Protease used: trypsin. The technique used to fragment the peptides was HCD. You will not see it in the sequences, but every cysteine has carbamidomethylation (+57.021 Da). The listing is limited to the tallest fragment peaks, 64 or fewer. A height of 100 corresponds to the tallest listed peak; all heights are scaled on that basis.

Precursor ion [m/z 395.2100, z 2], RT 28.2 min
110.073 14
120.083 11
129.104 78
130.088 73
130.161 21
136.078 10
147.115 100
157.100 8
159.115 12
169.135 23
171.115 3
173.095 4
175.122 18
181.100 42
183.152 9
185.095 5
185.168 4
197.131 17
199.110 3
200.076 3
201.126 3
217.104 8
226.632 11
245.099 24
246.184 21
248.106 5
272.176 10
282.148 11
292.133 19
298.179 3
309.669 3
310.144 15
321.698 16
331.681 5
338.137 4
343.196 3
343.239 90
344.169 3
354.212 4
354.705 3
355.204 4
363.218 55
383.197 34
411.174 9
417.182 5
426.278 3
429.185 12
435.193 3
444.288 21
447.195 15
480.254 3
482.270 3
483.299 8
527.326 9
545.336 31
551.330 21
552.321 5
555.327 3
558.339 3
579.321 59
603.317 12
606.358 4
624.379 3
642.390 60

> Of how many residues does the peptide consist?
The peptide has 7 residues.

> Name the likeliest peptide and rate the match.
M[+15.9949]PTTPVK
Estimated confidence: 0.90

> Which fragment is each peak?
[(147.115, "y1"), (343.239, "y3"), (129.104, "y1-H2O"), (130.088, "y1-NH3"), (642.390, "y6"), (579.321, "b6-CH4SO"), (363.218, "precursor-CH4SO++"), (181.100, "b2-CH4SO"), (383.197, "b4-CH4SO"), (545.336, "y5"), (245.099, "b2"), (169.135, "internal PV-CO"), (246.184, "y2"), (444.288, "y4"), (197.131, "internal PV"), (321.698, "y6++"), (447.195, "b4"), (429.185, "b4-H2O"), (282.148, "b3-CH4SO"), (527.326, "y5-H2O"), (217.104, "a2"), (624.379, "y6-H2O"), (480.254, "b5-CH4SO"), (298.179, "internal TPV"), (426.278, "y4-H2O"), (199.110, "internal PT"), (171.115, "internal PT-CO")]

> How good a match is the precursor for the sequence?
m/z calculated: 395.2124. Resulting error: -6.0 ppm.

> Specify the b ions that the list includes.
b2 and b4.